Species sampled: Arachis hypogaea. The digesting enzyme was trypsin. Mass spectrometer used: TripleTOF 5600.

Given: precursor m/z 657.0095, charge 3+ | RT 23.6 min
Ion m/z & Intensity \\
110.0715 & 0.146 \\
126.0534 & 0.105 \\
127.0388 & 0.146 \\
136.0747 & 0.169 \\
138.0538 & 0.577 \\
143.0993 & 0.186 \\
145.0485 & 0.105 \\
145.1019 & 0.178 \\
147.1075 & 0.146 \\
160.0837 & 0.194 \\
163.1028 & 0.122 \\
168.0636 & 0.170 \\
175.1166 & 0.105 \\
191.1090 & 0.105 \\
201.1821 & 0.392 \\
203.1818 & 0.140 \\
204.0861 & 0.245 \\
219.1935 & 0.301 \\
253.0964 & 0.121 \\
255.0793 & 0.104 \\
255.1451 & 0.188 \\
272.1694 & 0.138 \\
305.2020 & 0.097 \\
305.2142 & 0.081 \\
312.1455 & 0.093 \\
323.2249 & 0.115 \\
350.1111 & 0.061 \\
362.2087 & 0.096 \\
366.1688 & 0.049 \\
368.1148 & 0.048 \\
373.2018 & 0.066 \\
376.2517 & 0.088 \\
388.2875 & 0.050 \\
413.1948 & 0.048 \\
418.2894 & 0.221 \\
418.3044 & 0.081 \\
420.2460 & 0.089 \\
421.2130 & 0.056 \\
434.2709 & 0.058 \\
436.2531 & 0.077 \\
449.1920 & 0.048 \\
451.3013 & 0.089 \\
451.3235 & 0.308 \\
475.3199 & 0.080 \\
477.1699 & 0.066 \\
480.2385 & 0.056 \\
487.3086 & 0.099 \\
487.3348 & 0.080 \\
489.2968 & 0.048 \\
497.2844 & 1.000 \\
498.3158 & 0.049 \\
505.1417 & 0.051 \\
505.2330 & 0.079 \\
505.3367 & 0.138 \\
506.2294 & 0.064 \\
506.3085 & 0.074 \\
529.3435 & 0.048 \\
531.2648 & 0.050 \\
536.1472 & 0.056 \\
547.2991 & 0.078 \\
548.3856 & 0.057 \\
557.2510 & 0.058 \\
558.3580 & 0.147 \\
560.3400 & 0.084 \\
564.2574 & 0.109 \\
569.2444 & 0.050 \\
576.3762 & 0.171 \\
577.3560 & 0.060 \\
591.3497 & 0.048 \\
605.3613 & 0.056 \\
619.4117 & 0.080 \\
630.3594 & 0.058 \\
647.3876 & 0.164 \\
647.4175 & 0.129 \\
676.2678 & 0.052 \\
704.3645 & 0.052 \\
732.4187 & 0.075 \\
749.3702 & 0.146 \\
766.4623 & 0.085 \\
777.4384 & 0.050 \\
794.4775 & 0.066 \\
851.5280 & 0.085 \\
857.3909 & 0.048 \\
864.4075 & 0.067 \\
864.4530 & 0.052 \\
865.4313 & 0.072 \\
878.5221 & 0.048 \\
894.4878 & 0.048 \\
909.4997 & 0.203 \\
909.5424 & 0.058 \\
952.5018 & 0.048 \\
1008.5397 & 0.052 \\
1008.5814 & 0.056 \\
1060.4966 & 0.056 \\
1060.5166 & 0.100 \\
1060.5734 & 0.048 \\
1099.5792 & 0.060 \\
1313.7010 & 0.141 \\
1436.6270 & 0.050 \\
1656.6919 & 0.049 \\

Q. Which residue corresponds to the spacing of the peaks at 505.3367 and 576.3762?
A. Difference 71.0395, in line with alanine (A) (residue mass 71.0371).

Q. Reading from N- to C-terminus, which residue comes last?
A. R (arginine).

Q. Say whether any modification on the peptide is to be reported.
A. Yes, it bears an iTRAQ 8-plex tag on the N-terminus.

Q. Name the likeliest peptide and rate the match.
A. (itraq8)-LSAAFDPVDHDPQPR
Probability correct: 99%

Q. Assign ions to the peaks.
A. 110.0715 imm(H) | 175.1166 y1 | 255.1451 y2-NH3 | 272.1694 y2 | 305.2142 whole tag | 418.2894 b1 | 487.3086 b2-H2O | 497.2844 y4 | 505.3367 b2 | 558.3580 b3-H2O | 576.3762 b3 | 749.3702 y6 | 794.4775 b5 | 864.4075 y7 | 909.4997 b6 | 1060.5166 y9

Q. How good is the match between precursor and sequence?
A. We calculate m/z 657.0075, so the error is +3.0 ppm.